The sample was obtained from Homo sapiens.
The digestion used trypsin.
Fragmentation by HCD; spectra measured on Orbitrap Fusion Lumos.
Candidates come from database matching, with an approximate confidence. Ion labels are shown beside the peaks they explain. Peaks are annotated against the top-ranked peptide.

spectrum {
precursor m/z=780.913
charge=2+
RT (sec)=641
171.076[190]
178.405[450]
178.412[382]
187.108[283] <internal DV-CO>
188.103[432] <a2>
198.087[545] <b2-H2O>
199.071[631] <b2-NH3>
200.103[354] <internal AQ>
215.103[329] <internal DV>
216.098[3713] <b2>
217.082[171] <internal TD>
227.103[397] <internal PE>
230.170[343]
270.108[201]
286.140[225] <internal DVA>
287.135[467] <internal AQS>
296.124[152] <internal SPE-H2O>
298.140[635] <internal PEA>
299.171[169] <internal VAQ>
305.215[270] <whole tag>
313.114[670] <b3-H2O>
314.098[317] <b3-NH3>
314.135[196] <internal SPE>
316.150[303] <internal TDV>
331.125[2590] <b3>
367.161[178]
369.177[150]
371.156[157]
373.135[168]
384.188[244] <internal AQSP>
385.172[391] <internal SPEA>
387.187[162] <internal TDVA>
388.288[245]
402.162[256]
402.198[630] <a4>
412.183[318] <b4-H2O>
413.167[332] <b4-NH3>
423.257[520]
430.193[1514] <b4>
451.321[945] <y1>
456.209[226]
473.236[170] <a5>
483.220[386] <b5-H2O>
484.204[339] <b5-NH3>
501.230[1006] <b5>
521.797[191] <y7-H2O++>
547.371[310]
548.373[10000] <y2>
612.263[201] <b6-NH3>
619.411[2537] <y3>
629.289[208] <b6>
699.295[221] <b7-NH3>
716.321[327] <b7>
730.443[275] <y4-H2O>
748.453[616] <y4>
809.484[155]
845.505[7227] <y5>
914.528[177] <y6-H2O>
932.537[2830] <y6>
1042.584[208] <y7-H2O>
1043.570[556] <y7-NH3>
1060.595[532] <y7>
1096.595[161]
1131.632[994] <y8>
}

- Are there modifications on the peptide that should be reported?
  Yes, specifically a TMTpro tag on K12.

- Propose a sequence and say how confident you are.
  NTDVAQSPEAPK(+304.21)
P(correct): 0.99